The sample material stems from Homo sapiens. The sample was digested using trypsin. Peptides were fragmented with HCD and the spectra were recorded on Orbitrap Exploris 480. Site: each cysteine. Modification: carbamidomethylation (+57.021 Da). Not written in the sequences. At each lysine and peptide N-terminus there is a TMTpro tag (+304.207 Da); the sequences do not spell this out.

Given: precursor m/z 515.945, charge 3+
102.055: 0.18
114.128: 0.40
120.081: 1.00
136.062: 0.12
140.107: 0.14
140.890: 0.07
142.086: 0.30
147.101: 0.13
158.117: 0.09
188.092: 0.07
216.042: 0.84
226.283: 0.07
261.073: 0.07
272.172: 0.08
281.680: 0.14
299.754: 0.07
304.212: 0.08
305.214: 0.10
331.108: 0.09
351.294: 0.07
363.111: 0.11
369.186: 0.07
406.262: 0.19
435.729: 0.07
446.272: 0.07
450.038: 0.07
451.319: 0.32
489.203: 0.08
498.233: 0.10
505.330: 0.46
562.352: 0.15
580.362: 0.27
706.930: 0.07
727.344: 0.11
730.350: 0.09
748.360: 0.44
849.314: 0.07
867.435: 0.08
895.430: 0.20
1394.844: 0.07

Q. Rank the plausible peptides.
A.
1) TVY(+79.97)FAEK	99%

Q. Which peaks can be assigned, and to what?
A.
mz,ion
451.319,y1
580.362,y2
406.262,b1
505.330,b2
748.360,b3
895.430,b4
562.352,y2-H2O
281.680,y2-H2O^2
730.350,b3-H2O
867.435,a4
102.055,Imm-E
120.081,Imm-F
216.042,Imm-Y(ph)
305.214,intact tag